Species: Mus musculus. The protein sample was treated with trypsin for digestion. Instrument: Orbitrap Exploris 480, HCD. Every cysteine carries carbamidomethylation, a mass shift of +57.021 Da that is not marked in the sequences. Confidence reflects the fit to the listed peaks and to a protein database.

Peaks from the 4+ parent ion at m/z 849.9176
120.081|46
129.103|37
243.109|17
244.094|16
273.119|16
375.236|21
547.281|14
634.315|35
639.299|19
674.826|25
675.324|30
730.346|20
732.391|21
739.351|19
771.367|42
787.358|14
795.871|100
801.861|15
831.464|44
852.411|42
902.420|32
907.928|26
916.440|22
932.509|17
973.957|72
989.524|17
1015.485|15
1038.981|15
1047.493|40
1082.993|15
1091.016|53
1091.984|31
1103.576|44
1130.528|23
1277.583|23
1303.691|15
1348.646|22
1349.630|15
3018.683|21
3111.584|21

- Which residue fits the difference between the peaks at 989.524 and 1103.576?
  For a gap of 114.052, the match is asparagine (N), with residue mass 114.043.

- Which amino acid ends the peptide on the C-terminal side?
  Arginine, i.e. R.

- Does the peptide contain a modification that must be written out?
  No, nothing to report.

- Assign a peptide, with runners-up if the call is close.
  IKVDEFVTGNLSFDQINQAFDLMHSGDSIR [98%]

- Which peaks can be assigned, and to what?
  375.236 -> y3 | 547.281 -> y5 | 634.315 -> y6 | 771.367 -> y7 | 902.420 -> y8 | 1015.485 -> y9 | 1130.528 -> y10 | 1277.583 -> y11 | 639.299 -> y11++ | 1348.646 -> y12 | 674.826 -> y12++ | 795.871 -> y14++ | 852.411 -> y15++ | 916.440 -> y16++ | 973.957 -> y17++ | 1047.493 -> y18++ | 1091.016 -> y19++ | 732.391 -> b6 | 831.464 -> b7 | 932.509 -> b8 | 989.524 -> b9 | 1103.576 -> b10 | 1303.691 -> b12 | 730.346 -> y13-NH3++ | 787.358 -> y14-NH3++ | 907.928 -> y16-NH3++ | 1038.981 -> y18-NH3++ | 243.109 -> internal NQ | 244.094 -> internal DQ | 273.119 -> internal TGN | 120.081 -> F immonium | 675.324 -> y12++ 13C

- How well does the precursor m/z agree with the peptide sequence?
  The expected m/z is 849.9187, making the error -1.3 ppm.

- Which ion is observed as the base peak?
  m/z 795.871 is identified as y14++, representing the last 14 residues (NQAFDLMHSGDSIR), charge 2+.

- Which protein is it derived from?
  Alcohol dehydrogenase class-3 (Adh5, P28474), residues 340 to 369.

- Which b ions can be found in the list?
  b6, b7, b8, b9, b10 and b12.